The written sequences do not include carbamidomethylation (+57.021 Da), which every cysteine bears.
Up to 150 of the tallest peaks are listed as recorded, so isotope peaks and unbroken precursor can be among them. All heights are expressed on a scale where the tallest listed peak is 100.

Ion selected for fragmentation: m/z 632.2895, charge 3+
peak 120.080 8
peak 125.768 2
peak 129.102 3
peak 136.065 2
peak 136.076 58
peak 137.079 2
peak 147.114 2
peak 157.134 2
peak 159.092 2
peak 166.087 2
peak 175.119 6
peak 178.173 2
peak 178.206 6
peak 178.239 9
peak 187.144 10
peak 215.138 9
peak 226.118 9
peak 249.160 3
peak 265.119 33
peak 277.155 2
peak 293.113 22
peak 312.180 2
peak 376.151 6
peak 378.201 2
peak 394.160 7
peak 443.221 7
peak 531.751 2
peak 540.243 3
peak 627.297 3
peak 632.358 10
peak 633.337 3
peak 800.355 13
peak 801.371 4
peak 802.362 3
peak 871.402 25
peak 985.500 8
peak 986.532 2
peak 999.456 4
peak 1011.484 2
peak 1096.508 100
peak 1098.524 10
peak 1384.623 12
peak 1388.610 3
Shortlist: {"YETLYEPQAGNWMHR": "99%"}
PTMs: none
Chemical formula: C85H119N23O25S
Monoisotopic mass: 1893.8468 Da
Mass error: -0.1 ppm
Matched intensity: 77%
Species: Trichoplusia ni
Stretches of unproven order: Y1-E2, Y5-E6, G10-W12
Explained peaks: 1096.508 (y9), 136.076 (imm. Y), 265.119 (a2), 871.402 (y7), 293.113 (b2), 800.355 (y6), 187.144 (int(TL-CO)), 226.118 (int(PQ)), 215.138 (int(TL)), 394.160 (b3), 443.221 (y3), 376.151 (b3-H2O), 175.119 (y1), 999.456 (y8), 540.243 (y9-NH3 2+), 1388.610 (y11), 249.160 (int(LY-CO)), 378.201 (int(TLY)), 312.180 (y2), 137.079 (imm. Y isotope), 277.155 (int(LY)), 159.092 (imm. W)

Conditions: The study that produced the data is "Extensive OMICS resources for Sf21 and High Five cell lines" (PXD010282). The study covers Spodoptera frugiperda and Trichoplusia ni. Proteins were cut into peptides with trypsin. Peaks come from MaxQuant's processed lists, in which most multiply charged fragments are given as 1+.